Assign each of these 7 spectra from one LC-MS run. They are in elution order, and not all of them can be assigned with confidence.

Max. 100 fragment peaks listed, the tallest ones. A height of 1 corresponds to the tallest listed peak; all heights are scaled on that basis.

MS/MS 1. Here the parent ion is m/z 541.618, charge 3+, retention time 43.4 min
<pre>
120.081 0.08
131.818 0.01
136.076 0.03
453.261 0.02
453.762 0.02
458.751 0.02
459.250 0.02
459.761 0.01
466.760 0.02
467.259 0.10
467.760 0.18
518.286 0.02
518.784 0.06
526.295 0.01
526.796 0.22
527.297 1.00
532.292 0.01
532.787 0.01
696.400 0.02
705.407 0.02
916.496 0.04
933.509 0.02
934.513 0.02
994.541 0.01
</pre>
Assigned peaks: 705.407: y6 | 916.496: y8 | 458.751: y8²⁺ | 136.076: Y immonium | 459.250: y8²⁺ iso1
Sequences that fit: {"ATEYLQPNPAYRAK with an M+1 precursor": 0.50}
Measured neutral mass: 1621.832 Da (M+1 peak)

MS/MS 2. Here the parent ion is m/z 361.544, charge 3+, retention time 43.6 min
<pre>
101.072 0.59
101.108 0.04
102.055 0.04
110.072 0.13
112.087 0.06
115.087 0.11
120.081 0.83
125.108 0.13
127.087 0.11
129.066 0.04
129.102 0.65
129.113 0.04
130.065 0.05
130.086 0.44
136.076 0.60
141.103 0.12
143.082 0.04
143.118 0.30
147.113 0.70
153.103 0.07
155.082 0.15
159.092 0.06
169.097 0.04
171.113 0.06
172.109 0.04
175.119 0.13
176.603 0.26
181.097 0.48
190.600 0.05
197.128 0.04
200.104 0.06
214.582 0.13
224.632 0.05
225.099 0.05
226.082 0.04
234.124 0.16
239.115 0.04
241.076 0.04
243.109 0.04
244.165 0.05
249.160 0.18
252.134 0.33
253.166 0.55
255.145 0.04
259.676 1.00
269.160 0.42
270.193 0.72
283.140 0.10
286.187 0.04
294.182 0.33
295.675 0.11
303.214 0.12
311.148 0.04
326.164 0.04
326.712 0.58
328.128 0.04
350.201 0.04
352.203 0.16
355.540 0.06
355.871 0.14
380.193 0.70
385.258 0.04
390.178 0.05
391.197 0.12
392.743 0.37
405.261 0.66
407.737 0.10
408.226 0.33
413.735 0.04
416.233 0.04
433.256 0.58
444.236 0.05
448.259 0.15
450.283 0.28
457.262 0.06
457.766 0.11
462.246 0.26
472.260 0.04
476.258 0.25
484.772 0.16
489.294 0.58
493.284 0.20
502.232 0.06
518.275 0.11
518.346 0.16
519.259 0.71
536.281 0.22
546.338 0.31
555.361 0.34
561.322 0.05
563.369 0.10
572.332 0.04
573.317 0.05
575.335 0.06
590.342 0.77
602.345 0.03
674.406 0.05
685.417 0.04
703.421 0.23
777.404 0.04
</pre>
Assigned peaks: 147.113: y1 | 294.182: y2 | 408.226: y3 | 536.281: y4 | 484.772: y7²⁺ | 270.193: b2 | 433.256: b3 | 546.338: b4 | 674.406: b5 | 129.102: y1-H2O | 130.086: y1-NH3 | 391.197: y3-NH3 | 518.275: y4-H2O | 519.259: y4-NH3 | 476.258: y7-NH3²⁺ | 253.166: b2-NH3 | 127.087: b2-NH3²⁺ | 416.233: b3-NH3 | 405.261: a3 | 518.346: a4 | 355.540: precursor-NH3³⁺ | 390.178: internal QNF | 101.072: Q immonium | 101.108: K immonium | 112.087: R-NH3 immonium | 120.081: F immonium | 129.113: R immonium | 136.076: Y immonium | 355.871: precursor-NH3³⁺ iso1
Sequences that fit: {"LRYIQNFK with an M+1 precursor": 0.99}
Chemical formula: C51H80N14O12
Calculated monoisotopic mass: 1080.6080 Da
Measured neutral mass: 1081.610 Da (M+1 peak)
Order not fixed by the main ion series: none

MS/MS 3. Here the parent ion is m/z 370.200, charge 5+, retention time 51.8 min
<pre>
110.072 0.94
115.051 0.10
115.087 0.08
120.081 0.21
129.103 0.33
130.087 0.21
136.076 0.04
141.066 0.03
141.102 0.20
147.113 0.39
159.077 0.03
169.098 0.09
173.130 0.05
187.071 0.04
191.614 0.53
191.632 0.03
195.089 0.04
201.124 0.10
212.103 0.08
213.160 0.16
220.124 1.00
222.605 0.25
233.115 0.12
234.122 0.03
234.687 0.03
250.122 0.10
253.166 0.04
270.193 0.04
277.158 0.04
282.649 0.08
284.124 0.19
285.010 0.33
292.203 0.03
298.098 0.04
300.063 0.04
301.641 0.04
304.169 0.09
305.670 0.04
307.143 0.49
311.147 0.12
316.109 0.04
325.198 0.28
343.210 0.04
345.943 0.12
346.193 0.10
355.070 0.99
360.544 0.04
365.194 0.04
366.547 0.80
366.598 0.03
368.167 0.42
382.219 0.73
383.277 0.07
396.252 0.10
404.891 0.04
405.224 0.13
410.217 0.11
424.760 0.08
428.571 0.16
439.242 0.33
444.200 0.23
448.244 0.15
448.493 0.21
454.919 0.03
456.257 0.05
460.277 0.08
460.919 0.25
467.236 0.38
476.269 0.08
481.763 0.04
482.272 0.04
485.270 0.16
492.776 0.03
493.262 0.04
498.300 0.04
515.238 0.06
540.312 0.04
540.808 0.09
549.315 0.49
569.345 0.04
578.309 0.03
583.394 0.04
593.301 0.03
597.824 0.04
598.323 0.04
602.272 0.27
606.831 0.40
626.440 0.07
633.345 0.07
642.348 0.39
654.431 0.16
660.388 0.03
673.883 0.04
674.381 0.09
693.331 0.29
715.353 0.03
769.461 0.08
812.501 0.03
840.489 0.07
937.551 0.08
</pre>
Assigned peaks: 147.113: y1 | 250.122: y2 | 307.143: y3 | 444.200: y4 | 222.605: y4²⁺ | 515.238: y5 | 602.272: y6 | 301.641: y6²⁺ | 715.353: y7 | 492.776: y9²⁺ | 549.315: y10²⁺ | 366.547: y10³⁺ | 606.831: y11²⁺ | 404.891: y11³⁺ | 642.348: y12²⁺ | 428.571: y12³⁺ | 460.919: y13³⁺ | 578.309: y16³⁺ | 115.051: b2 | 368.167: b4 | 467.236: b5 | 234.122: b5²⁺ | 282.649: b6²⁺ | 129.103: y1-H2O | 130.087: y1-NH3 | 540.312: y10-H2O²⁺ | 540.808: y10-NH3²⁺ | 597.824: y11-H2O²⁺ | 598.323: y11-NH3²⁺ | 633.345: y12-H2O²⁺ | 439.242: a5 | 366.598: precursor-H2O⁵⁺ | 141.066: internal SA-H2O | 141.102: internal PA-CO | 159.077: internal SA | 169.098: internal PA | 173.130: internal IS-CO | 187.071: internal AD | 195.089: internal HG | 201.124: internal IS | 270.193: internal LR | 284.124: internal PAD | 298.098: internal HGC | 311.147: internal GD(-h2o)R | 383.277: internal LRI | 410.217: internal GD(-h2o)RV | 456.257: internal ADLR | 110.072: H immonium
Sequences that fit: {"GGD(-h2o)RVPADLRIISAHGCK": 0.85}
Chemical formula: C78H131N27O23S
Calculated monoisotopic mass: 1845.9632 Da
Measured neutral mass: 1845.964 Da
Order not fixed by the main ion series: D3-R4, R10-I11

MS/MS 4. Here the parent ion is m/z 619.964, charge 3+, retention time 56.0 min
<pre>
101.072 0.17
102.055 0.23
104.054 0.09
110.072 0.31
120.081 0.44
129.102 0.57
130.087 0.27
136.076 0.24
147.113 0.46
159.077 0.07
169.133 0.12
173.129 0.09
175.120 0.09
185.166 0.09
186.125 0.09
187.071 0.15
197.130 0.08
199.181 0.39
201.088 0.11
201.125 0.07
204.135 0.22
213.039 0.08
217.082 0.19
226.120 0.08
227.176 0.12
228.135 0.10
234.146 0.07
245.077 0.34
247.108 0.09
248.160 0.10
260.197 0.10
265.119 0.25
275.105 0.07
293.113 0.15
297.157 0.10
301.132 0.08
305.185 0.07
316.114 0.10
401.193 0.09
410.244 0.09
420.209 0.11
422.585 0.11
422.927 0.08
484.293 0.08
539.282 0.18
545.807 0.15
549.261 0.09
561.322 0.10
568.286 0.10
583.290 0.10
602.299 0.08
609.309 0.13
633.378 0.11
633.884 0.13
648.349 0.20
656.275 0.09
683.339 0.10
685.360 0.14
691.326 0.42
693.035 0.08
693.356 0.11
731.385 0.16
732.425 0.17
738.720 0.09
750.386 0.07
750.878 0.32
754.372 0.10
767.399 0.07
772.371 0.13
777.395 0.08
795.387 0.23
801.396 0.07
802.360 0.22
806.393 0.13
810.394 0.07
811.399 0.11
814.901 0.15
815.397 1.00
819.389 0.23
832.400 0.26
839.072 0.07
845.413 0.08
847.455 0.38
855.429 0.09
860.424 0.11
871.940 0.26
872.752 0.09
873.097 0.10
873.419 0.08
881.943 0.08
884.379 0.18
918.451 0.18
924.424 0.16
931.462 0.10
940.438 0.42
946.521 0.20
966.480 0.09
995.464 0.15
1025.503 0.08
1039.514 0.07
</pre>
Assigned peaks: 147.113: y1 | 234.146: y2 | 305.185: y3 | 420.209: y4 | 549.261: y5 | 691.326: y7 | 819.389: y8 | 918.451: y9 | 226.120: b3 | 297.157: b4 | 410.244: b5 | 539.282: b6 | 683.339: b8 | 754.372: b9 | 811.399: b10 | 940.438: b11 | 1039.514: b12 | 129.102: y1-H2O | 130.087: y1-NH3 | 802.360: y8-NH3 | 401.193: y8-H2O²⁺ | 772.371: y16-H2O²⁺ | 316.114: internal AED | 101.072: Q immonium | 102.055: E immonium
Sequences that fit: {"PGAALESGAGEVQAAEDASK": 0.99}
Chemical formula: C76H124N22O32
Calculated monoisotopic mass: 1856.8752 Da
Measured neutral mass: 1856.870 Da
Order not fixed by the main ion series: P1-A3, S7-G8

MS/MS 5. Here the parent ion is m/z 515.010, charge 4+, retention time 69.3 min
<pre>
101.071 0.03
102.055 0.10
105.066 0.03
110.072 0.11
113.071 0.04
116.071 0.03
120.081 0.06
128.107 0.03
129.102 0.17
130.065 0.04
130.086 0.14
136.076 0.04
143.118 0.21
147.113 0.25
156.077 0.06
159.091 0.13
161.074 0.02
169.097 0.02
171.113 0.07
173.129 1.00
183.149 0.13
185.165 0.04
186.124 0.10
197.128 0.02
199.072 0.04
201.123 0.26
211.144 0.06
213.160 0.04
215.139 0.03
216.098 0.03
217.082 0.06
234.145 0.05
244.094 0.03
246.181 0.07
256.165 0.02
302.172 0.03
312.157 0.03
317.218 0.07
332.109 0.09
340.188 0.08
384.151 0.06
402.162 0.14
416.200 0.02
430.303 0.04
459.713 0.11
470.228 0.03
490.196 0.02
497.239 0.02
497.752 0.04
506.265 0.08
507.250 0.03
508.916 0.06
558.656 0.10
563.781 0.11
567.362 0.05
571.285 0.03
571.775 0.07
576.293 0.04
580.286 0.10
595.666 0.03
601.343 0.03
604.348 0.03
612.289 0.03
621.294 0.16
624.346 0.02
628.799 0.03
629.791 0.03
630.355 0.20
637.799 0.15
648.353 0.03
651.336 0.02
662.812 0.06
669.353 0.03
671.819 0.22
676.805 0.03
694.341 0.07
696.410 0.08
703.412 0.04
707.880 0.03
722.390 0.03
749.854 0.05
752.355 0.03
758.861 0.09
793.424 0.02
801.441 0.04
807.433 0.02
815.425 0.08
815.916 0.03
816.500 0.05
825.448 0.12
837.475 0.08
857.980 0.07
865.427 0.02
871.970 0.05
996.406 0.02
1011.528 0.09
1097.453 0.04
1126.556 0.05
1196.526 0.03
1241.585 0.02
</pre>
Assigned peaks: 147.113: y1 | 234.145: y2 | 416.200: y8²⁺ | 459.713: y9²⁺ | 580.286: y11²⁺ | 637.799: y12²⁺ | 694.341: y13²⁺ | 758.861: y14²⁺ | 576.293: y16³⁺ | 217.082: b2 | 669.353: b6 | 129.102: y1-H2O | 130.086: y1-NH3 | 507.250: y10-H2O²⁺ | 571.285: y11-H2O²⁺ | 571.775: y11-NH3²⁺ | 628.799: y12-H2O²⁺ | 749.854: y14-H2O²⁺ | 199.072: b2-H2O | 312.157: b3-H2O | 651.336: b6-H2O | 102.055: a1 | 302.172: a3 | 340.188: internal PIE | 101.071: Q immonium | 110.072: H immonium
Sequences that fit: {"ESLPIELDQLSGRGSCHSK with an M+1 precursor": 0.99}
Chemical formula: C85H142N26O31S
Calculated monoisotopic mass: 2055.0055 Da
Measured neutral mass: 2056.011 Da (M+1 peak)
Order not fixed by the main ion series: E1-S2, P4-I5, Q9-L10, G12-H17

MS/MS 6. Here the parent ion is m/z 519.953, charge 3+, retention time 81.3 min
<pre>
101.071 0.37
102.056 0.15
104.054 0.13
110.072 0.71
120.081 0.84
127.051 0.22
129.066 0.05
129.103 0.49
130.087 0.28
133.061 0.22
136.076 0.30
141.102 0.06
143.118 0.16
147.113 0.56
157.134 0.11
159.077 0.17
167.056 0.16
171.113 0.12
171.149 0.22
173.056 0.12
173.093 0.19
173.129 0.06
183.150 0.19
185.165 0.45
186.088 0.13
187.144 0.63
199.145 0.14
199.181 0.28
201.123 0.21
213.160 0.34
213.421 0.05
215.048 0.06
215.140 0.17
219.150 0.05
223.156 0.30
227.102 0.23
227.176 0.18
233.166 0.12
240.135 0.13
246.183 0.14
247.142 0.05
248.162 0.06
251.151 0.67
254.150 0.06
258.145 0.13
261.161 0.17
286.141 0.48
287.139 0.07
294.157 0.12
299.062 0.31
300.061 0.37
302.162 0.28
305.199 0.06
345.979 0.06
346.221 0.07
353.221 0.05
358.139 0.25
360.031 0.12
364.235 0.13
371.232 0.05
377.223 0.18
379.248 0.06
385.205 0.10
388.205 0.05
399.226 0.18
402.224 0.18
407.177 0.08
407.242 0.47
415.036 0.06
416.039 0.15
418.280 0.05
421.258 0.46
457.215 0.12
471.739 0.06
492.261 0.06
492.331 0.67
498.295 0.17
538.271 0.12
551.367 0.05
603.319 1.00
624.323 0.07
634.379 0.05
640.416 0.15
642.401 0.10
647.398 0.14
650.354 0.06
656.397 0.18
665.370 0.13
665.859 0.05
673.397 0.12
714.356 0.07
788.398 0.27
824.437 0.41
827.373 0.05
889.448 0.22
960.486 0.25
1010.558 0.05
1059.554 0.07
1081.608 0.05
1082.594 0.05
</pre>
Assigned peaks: 147.113: y1 | 246.183: y2 | 377.223: y3 | 603.319: y5 | 302.162: y5²⁺ | 788.398: y7 | 889.448: y8 | 960.486: y9 | 1059.554: y10 | 173.056: b2 | 286.141: b3 | 399.226: b4 | 498.295: b5 | 129.103: y1-H2O | 130.087: y1-NH3 | 714.356: y6-NH3 | 471.739: y9-H2O²⁺ | 258.145: a3 | 371.232: a4 | 457.215: internal PEMV | 101.071: Q immonium | 102.056: E immonium | 104.054: M immonium
Sequences that fit: {"GDILVVATGQPEMVK with an M+1 precursor": 0.99}
Chemical formula: C68H117N17O22S
Calculated monoisotopic mass: 1555.8280 Da
Measured neutral mass: 1556.837 Da (M+1 peak)
Order not fixed by the main ion series: G1-D2, G9-Q10, P11-E12

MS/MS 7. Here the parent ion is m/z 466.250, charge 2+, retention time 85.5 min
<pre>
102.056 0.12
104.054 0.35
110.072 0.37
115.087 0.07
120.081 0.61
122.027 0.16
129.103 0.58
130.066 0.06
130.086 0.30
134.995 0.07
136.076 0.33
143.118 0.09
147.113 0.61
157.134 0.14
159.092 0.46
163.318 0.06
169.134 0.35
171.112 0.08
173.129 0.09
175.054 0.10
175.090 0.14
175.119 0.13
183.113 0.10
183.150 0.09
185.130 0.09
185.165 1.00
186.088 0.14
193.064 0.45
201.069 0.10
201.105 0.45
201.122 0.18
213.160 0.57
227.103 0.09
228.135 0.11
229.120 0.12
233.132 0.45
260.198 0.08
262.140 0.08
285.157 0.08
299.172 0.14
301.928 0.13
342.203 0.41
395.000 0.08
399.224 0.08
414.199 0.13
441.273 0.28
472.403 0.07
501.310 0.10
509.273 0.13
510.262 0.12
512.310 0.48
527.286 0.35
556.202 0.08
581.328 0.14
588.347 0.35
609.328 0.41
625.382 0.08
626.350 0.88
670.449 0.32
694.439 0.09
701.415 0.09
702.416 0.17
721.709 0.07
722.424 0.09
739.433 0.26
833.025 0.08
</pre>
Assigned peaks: 122.027: y1 | 193.064: y2 | 213.160: b2 | 342.203: b3 | 441.273: b4 | 512.310: b5 | 626.350: b6 | 739.433: b7 | 175.054: y2-H2O | 609.328: b6-NH3 | 185.165: a2 | 285.157: internal VAN | 299.172: internal ANL | 399.224: internal VEVA | 414.199: internal EVAN | 102.056: E immonium
Sequences that fit: {"LVEVANLAC": 0.99}
Chemical formula: C40H70N10O13S
Calculated monoisotopic mass: 930.4845 Da
Measured neutral mass: 930.485 Da
Specificity: one end was not made by the enzyme
Order not fixed by the main ion series: L1-V2

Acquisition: The biological source of the sample is Mus musculus. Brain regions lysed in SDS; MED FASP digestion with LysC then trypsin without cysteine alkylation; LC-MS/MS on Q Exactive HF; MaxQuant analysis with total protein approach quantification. The sample: strain: C57BL/10J; extract: SDS lysate, MED FASP LysC and trypsin digest. Enzymatic digestion was performed using trypsin. MS instrument: Q Exactive HF | fragmentation: HCD.